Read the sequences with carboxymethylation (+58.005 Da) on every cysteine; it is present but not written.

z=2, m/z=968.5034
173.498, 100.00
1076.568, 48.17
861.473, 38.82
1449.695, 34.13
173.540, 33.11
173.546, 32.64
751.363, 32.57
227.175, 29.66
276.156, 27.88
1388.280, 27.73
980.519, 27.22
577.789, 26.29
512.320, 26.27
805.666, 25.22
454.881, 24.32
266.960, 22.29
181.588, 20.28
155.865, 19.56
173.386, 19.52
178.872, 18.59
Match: LLLFSDGNSQGTTAAAIEK (0.90)
Calculated mass: 1934.9949 Da
Mass error: -1.4 ppm
Intensity explained: 28%
Backbone bonds with an ion: 5 of 18
Order taken from the database: L3-F4, S5-N8, S9-Q10, G11-I17, E18-K19
Fragment annotation:
m/z 227.18: b2
m/z 276.16: y2
m/z 861.47: y9
m/z 1076.57: y11
m/z 1449.70: y15

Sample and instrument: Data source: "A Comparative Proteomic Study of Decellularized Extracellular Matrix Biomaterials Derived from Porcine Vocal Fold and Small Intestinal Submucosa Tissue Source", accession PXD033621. The sample comes from Sus scrofa. Conditions of this sample: material: vocal fold; treatment: native (not decellularized). The digestion used trypsin. Instrument = Orbitrap Fusion.